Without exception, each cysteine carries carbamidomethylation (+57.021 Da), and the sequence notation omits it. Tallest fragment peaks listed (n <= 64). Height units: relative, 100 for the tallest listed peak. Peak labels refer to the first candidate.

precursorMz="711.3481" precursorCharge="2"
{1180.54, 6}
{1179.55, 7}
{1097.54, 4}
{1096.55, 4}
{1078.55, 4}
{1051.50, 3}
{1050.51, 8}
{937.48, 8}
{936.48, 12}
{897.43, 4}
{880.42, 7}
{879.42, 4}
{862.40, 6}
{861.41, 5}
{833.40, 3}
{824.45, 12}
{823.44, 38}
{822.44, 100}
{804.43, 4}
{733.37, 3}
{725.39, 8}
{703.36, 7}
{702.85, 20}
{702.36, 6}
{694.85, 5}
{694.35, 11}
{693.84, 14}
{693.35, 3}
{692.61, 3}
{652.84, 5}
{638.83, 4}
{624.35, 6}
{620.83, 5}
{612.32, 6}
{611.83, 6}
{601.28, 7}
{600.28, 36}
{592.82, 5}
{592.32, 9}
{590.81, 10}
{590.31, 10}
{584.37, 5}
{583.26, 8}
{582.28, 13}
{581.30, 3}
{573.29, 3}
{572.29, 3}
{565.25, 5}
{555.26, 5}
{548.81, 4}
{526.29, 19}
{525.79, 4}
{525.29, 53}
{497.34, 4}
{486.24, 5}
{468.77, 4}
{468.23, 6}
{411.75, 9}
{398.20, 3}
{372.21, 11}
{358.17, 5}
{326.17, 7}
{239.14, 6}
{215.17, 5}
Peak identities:
239.14,y2 +GY
326.17,y3 +S
525.29,y5 +KA
624.35,y6 +V
725.39,y7 +T
822.44,y8 +P
411.75,y8++
936.48,y9 +N
468.77,y9++
1050.51,y10 +N
525.79,y10++
1179.55,y11 +E
590.31,y11++
372.21,b3 +EIE
486.24,b4 +N
600.28,b5 +N
897.43,b8 +PTV
1096.55,b10 +KA
592.32,b11++ +S
804.43,y8-H2O
468.23,b4-H2O
582.28,b5-H2O
879.42,b8-H2O
880.42,b8-NH3
1078.55,b10-H2O
215.17,a2
572.29,a5
702.36,precursor-H2O++
601.28,b5 isotope
823.44,y8 isotope
937.48,y9 isotope
1051.50,y10 isotope
1180.54,y11 isotope
Proposed peptide: EIENNPTVKASGY
Probability: 99%
Modifications: none | Chemical formula: C61H96N16O23 | Calculated mass: 1420.6834 Da | Precursor error: -1.2 ppm | Share of listed intensity explained: 67% | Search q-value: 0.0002 | From protein: Hepatoma-derived growth factor (HDGF, P51858) | Protein positions: 88-100 | Species: Homo sapiens | Observed mass: 1420.682 Da | Order not shown by the fragments: E1-I2, K9-A10, G12-Y13

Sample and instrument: Species: Homo sapiens. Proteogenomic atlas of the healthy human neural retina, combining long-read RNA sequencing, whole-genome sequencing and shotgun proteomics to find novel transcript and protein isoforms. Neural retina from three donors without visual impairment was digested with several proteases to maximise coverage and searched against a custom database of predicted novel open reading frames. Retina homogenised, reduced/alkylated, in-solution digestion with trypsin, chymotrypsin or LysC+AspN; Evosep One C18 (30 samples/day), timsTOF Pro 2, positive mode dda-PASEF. Recorded for this sample: material: neural retina; clinical group: healthy (no visual impairment). The sample was digested using chymotrypsin. For these measurements the instrument was timsTOF Pro 2. The fragment scans are low resolution (about ±0.5 m/z).